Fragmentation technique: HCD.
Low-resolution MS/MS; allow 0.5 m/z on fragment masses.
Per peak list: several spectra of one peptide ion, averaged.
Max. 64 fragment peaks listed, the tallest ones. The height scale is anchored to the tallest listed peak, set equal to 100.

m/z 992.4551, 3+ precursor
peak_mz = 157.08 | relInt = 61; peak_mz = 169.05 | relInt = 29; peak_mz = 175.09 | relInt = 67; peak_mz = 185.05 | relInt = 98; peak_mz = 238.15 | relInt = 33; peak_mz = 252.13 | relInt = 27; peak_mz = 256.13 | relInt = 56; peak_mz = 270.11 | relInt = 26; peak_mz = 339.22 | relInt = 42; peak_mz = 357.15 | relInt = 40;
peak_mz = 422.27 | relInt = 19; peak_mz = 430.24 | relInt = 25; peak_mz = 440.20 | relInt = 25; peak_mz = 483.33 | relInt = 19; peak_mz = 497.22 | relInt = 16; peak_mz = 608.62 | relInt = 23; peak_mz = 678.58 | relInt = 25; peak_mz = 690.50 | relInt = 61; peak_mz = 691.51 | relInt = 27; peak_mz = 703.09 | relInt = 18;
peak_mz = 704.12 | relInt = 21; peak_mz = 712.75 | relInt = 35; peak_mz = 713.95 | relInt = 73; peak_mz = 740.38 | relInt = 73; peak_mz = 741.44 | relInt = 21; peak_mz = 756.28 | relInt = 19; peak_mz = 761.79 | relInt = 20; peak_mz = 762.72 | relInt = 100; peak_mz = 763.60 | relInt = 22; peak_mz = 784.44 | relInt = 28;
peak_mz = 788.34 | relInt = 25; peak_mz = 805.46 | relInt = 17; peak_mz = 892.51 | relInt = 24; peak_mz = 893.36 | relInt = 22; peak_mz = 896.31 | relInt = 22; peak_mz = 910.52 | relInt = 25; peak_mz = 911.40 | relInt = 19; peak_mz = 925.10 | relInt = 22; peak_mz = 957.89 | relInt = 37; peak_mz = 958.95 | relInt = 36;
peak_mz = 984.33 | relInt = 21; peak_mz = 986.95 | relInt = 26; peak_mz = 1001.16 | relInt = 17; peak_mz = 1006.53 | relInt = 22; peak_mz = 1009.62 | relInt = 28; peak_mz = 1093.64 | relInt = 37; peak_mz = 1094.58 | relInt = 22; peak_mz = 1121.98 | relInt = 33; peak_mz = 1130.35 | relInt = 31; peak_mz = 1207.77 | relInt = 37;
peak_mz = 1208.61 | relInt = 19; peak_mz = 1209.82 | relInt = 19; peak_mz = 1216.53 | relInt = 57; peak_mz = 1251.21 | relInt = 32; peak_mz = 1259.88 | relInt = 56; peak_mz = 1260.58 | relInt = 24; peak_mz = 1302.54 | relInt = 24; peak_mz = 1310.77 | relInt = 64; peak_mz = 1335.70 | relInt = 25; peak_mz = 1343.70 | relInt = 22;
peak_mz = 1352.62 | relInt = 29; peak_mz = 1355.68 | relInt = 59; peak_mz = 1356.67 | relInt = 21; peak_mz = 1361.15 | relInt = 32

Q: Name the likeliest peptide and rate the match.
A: SPATTSGDQITHQNAMQNSNSDTTQGKR
Estimated confidence: confident
Runners-up: none found

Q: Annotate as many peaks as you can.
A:
b(2) 185.05
y(1) 175.09
a(2) or y(1)-H2O 157.08
y(6) 690.50
y(22)++ 1216.53
b(3) 256.13
y(23)++ 1259.88
b(4)-H2O 339.22
b(4) 357.15
y(11) 1207.77
y(10) 1093.64
b(3)-H2O 238.15
y(20)++ 1130.35
y(18)++ 1009.62
y(6) 13C 691.51
y(12) 1335.70
b(5)-H2O 440.20
y(7)-NH3 788.34
a(5) 430.24
y(8) 892.51
y(9) 1006.53
y(10) 13C 1094.58
y(11) 13C 1208.61
y(7) 805.46

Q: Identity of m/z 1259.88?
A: The signal at m/z 1259.88 is annotated y(23)++: the last 23 residues (SGDQITHQNAMQNSNSDTTQGKR), charge 2+.

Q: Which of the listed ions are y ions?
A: y1, y6, y7, y8, y9, y10, y11, y12, y18, y20, y22 and y23.